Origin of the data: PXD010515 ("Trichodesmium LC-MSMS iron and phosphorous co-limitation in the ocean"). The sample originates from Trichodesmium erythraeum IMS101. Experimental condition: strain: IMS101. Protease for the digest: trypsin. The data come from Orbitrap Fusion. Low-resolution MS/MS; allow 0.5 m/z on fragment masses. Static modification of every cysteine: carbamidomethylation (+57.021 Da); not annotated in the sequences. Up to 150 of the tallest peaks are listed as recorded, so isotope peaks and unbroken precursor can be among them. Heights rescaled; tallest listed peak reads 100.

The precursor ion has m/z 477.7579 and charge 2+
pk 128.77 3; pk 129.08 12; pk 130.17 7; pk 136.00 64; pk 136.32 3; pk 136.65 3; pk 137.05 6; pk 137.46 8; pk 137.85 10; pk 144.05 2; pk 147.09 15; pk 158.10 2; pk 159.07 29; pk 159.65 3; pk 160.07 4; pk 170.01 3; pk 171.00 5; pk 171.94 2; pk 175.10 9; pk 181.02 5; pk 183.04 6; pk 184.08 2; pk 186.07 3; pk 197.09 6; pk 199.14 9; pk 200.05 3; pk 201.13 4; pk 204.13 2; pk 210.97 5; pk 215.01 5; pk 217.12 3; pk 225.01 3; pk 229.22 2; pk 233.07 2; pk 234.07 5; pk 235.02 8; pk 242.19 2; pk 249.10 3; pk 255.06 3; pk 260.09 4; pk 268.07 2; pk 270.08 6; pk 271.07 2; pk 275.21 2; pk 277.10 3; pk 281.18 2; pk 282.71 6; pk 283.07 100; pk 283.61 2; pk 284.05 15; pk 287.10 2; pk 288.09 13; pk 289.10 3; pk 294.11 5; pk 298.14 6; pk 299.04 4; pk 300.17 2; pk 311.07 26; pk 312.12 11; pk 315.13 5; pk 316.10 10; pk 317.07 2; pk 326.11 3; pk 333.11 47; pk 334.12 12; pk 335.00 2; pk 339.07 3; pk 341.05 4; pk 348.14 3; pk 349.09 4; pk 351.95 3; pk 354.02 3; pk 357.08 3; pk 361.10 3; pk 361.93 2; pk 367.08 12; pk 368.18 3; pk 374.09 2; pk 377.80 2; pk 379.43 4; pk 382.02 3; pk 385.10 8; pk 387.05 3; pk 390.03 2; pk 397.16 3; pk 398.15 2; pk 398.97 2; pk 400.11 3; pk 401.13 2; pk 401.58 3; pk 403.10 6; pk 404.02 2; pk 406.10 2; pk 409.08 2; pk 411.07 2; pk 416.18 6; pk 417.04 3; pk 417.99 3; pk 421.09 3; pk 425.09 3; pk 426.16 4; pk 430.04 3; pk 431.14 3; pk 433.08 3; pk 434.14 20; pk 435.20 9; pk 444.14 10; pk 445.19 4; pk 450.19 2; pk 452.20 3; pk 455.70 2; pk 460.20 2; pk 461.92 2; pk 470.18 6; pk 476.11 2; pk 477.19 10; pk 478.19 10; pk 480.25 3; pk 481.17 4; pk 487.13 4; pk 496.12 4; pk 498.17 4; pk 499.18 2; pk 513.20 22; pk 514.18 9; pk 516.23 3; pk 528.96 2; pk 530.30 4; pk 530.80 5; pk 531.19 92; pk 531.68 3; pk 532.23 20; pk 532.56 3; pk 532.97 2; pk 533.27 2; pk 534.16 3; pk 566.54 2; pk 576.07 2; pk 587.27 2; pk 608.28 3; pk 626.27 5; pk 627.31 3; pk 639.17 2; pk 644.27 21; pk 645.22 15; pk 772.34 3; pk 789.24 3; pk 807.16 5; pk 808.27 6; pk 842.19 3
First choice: FYIPTWK (firm, 99%)
Elemental formula: C50H67N9O10 | Error: +0.2 ppm | Bonds covered: 5 of 6 | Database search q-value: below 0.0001 | From protein: prolyl oligopeptidase (Tery_3157, Q10ZN9) | Position in protein: 176-182 | Taxon: Trichodesmium erythraeum
Peak assignments: 129.08 is y1-H2O, 136.00 is imm(Y), 147.09 is y1, 159.07 is imm(W), 283.07 is a2, 311.07 is b2, 316.10 is y2-NH3, 333.11 is y2, 406.10 is b3-H2O, 434.14 is y3, 513.20 is y4-H2O, 531.19 is y4, 626.27 is y5-H2O, 644.27 is y5